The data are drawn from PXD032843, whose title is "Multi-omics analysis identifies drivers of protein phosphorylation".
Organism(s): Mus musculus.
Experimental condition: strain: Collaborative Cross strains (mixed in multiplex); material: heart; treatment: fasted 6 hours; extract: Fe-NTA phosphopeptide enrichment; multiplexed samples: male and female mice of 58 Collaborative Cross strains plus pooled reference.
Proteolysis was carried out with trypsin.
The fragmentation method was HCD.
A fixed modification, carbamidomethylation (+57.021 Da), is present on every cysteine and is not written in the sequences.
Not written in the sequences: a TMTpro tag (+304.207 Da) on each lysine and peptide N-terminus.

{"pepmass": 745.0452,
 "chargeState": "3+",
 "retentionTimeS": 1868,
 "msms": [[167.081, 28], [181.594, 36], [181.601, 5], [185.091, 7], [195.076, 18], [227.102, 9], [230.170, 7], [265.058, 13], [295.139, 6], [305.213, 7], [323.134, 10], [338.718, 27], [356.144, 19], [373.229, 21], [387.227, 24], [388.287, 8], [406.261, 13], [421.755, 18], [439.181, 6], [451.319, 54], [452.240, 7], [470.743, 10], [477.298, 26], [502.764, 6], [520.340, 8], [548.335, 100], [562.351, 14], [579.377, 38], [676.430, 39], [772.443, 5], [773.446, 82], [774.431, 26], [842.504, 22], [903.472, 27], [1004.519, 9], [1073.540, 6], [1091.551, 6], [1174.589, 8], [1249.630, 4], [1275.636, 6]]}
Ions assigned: 451.319: y1 +K, 579.377: y2 +Q, 676.430: y3 +P, 338.718: y3(2+), 470.743: y5(2+) +PS[Phospho], 406.261: b1 +T, 477.298: b2 +A, 548.335: b3 +A, 774.431: b5 +PE, 903.472: b6 +E, 1004.519: b7 +T, 1091.551: b8 +S, 562.351: y2-NH3, 373.229: y4-H3PO4(2+), 842.504: y5-H3PO4, 421.755: y5-H3PO4(2+), 1073.540: b8-H2O, 1174.589: b9-H2O, 1275.636: b10-H2O, 520.340: a3, 227.102: internal PE, 265.058: internal PS[Phospho], 356.144: internal PEE, 305.213: cleaved tag
Matches:
1) TAAPEETSTTPS[Phospho]PQK: firm
Modifications: phosphorylation on S12 | Formula: C80[13C]14H156N19[15N]4O36P | Matched intensity: 67% | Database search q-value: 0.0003 | From protein: Nascent polypeptide-associated complex subunit alpha, muscle-specific form (Naca, P70670) | Location: 1292-1306 | Taxon: Mus musculus | Stretches of unproven order: P4-E5, P11-S12